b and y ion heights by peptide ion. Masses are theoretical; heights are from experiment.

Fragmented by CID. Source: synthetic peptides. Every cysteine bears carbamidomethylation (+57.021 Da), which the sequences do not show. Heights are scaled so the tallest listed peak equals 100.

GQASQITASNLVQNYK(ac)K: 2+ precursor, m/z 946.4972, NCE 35
317.218 7 = y2
344.156 1 = b4
472.215 3 = b5
480.282 12 = y3
568.309 7 = y9²⁺
585.299 15 = b6
594.325 38 = y4
654.351 1 = y11²⁺
686.347 11 = b7
710.893 1 = y12²⁺
722.383 64 = y5
757.384 20 = b8
774.923 4 = y13²⁺
818.439 7 = y14²⁺
821.452 39 = y6
844.416 9 = b9
853.957 9 = y15²⁺
873.444 4 = b16²⁺
917.987 2 = y16²⁺
934.536 17 = y7
958.459 2 = b10
1048.579 32 = y8
1071.543 20 = b11
1135.611 88 = y9
1170.611 32 = b12
1206.648 49 = y10
1298.670 25 = b13
1307.695 100 = y11
1412.713 13 = b14
1420.779 25 = y12
1548.838 5 = y13
1575.776 9 = b15
1635.870 3 = y14
1745.882 10 = b16

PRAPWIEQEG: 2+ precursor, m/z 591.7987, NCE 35
205.082 6 = y2
254.161 8 = b2
304.669 3 = b5²⁺
325.198 5 = b3
333.140 5 = y3
361.211 4 = b6²⁺
422.251 5 = b4
425.732 11 = b7²⁺
462.183 8 = y4
489.761 25 = b8²⁺
543.272 24 = y9²⁺
554.283 100 = b9²⁺
575.267 16 = y5
608.330 19 = b5
721.414 55 = b6
761.346 4 = y6
850.457 33 = b7
858.399 7 = y7
929.436 8 = y8
978.516 19 = b8

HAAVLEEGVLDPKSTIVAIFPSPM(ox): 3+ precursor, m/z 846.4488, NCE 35
263.106 5 = y2
350.138 1 = y3
447.191 13 = y4
594.259 40 = y5
707.343 2 = y6
750.378 1 = b7
778.380 3 = y7
816.439 3 = y15²⁺
830.949 4 = b16²⁺
877.449 1 = y8
880.483 6 = b17²⁺
906.468 3 = b9
916.002 19 = b18²⁺
959.006 4 = y18²⁺
972.544 100 = b19²⁺
1019.552 4 = b10
1046.078 69 = b20²⁺
1129.603 2 = y21²⁺
1134.579 7 = b11
1138.120 13 = b22²⁺

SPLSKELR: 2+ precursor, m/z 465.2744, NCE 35
175.119 11 = y1
185.092 12 = b2
273.174 2 = y4²⁺
288.203 96 = y2
298.176 16 = b3
316.690 5 = y5²⁺
373.232 54 = y6²⁺
378.219 5 = b7²⁺
385.208 11 = b4
417.246 25 = y3
421.758 67 = y7²⁺
513.303 11 = b5
545.341 31 = y4
632.373 100 = y5
642.346 46 = b6
745.457 33 = y6
755.430 5 = b7

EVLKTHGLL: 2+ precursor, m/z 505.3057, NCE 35
229.118 43 = b2
391.250 43 = y7²⁺
439.266 86 = y4
440.784 43 = y8²⁺
540.314 29 = y5
668.409 57 = y6
708.404 29 = b6
765.425 14 = b7
781.493 100 = y7

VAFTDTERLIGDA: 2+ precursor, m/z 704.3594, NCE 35
205.082 1 = y2
262.103 16 = y3
318.181 4 = b3
375.187 14 = y4
419.229 4 = b4
460.727 10 = b8²⁺
488.271 9 = y5
517.269 33 = b9²⁺
534.256 7 = b5
545.772 6 = y10²⁺
573.811 42 = b10²⁺
602.322 13 = b11²⁺
619.307 25 = y11²⁺
635.304 5 = b6
644.373 11 = y6
654.825 7 = y12²⁺
659.836 85 = b12²⁺
764.346 6 = b7
773.415 9 = y7
874.463 14 = y8
920.447 19 = b8
989.490 13 = y9
1033.531 77 = b9
1090.537 15 = y10
1146.615 100 = b10
1203.637 9 = b11
1237.606 7 = y11

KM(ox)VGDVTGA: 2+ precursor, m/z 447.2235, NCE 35
147.076 31 = y2
216.617 3 = b4²⁺
248.124 34 = y3
276.138 9 = b2
323.665 1 = b6²⁺
347.193 15 = y4
374.189 11 = b7²⁺
375.206 27 = b3
402.700 56 = b8²⁺
432.228 6 = b4
462.219 1 = y5
519.241 18 = y6
547.254 17 = b5
618.309 11 = y7
646.323 62 = b6
747.371 100 = b7
804.392 15 = b8

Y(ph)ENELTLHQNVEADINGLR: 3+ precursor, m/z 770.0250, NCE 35
288.203 2 = y2
344.193 1 = y6²⁺
345.224 9 = y3
373.080 12 = b2
379.711 3 = y7²⁺
444.233 3 = y8²⁺
459.267 23 = y4
487.122 5 = b3
493.767 5 = y9²⁺
540.724 3 = b8²⁺
550.788 3 = y10²⁺
572.352 17 = y5
604.753 4 = b9²⁺
614.818 6 = y11²⁺
616.165 18 = b4
661.774 39 = b10²⁺
683.347 37 = y12²⁺
687.378 37 = y6
711.308 80 = b11²⁺
729.249 23 = b5
739.889 42 = y13²⁺
758.416 91 = y7
775.830 2 = b12²⁺
790.413 90 = y14²⁺
811.348 28 = b13²⁺
830.297 8 = b6
846.955 34 = y15²⁺
868.862 17 = b14²⁺
887.458 100 = y8
911.476 24 = y16²⁺
925.404 20 = b15²⁺
943.381 7 = b7
968.498 42 = y17²⁺
982.425 7 = b16²⁺
986.527 14 = y9
1010.936 5 = b17²⁺
1033.019 4 = y18²⁺
1067.478 8 = b18²⁺
1080.440 6 = b8
1100.569 3 = y10
1208.498 4 = b9
1322.541 7 = b10
1365.687 1 = y12
1421.610 4 = b11

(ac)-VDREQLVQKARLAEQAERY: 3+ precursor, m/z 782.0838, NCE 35
338.182 22 = y2
413.214 7 = b3
467.225 4 = y3
538.262 6 = y4
542.257 9 = b4
568.296 4 = y9²⁺
569.814 2 = b9²⁺
603.815 7 = y10²⁺
605.333 7 = b10²⁺
666.321 37 = y5
667.862 19 = y11²⁺
670.315 22 = b5
683.383 24 = b11²⁺
731.892 13 = y12²⁺
739.926 6 = b12²⁺
783.400 6 = b6
795.363 7 = y6
837.968 15 = y14²⁺
839.965 83 = b14²⁺
866.400 20 = y7
882.468 26 = b7
901.997 30 = y15²⁺
903.995 20 = b15²⁺
939.513 20 = b16²⁺
966.518 35 = y16²⁺
979.484 31 = y8
1004.035 100 = b17²⁺
1010.527 19 = b8
1138.621 6 = b9
1209.659 2 = b10

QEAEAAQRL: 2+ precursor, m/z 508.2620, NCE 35
258.108 15 = b2
288.203 38 = y2
379.711 15 = y7²⁺
416.262 54 = y3
442.715 31 = b8²⁺
487.299 100 = y4
558.336 92 = y5
687.378 23 = y6
758.416 38 = y7

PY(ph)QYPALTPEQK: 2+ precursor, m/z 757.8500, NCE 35
275.171 6 = y2
341.090 14 = b2
358.203 2 = y6²⁺
469.148 33 = b3
501.267 68 = y4
523.779 2 = y9²⁺
587.809 3 = y10²⁺
602.314 46 = y5
632.212 64 = b4
709.324 2 = y11²⁺
715.398 13 = y6
729.264 11 = b5
786.436 7 = y7
800.302 10 = b6
883.488 100 = y8
913.386 28 = b7
1014.433 26 = b8
1046.552 26 = y9
1174.610 10 = y10
1240.529 6 = b10
1368.587 5 = b11
1417.640 1 = y11

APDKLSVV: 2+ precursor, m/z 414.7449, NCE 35
118.086 2 = y1
169.097 8 = b2
217.155 16 = y2
284.124 15 = b3
304.187 2 = y3
330.700 2 = y6²⁺
356.205 30 = b7²⁺
379.226 100 = y7²⁺
525.303 5 = b5
545.366 3 = y5
612.335 9 = b6
660.393 29 = y6
711.404 56 = b7
757.445 4 = y7

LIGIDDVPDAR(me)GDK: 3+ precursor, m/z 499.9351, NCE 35
227.175 11 = b2
280.661 3 = y5²⁺
284.197 1 = b3
386.701 1 = y7²⁺
397.281 2 = b4
436.235 3 = y8²⁺
489.278 2 = y4
493.749 7 = y9²⁺
551.262 8 = y10²⁺
607.804 2 = y11²⁺
627.335 2 = b6
636.315 100 = y12²⁺
675.342 1 = y6
692.857 7 = y13²⁺
772.395 3 = y7

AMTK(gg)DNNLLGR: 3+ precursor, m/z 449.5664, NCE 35
173.116 1 = y3²⁺
175.119 10 = y1
203.085 11 = b2
229.658 2 = y4²⁺
232.140 15 = y2
286.679 2 = y5²⁺
304.133 4 = b3
343.701 5 = y6²⁺
345.224 100 = y3
388.174 2 = b6²⁺
401.214 3 = y7²⁺
458.309 15 = y4
501.737 24 = b8²⁺
522.283 12 = y8²⁺
546.270 2 = b4
558.279 7 = b9²⁺
572.352 90 = y5
586.790 8 = b10²⁺
638.327 4 = y10²⁺
661.297 2 = b5
889.383 1 = b7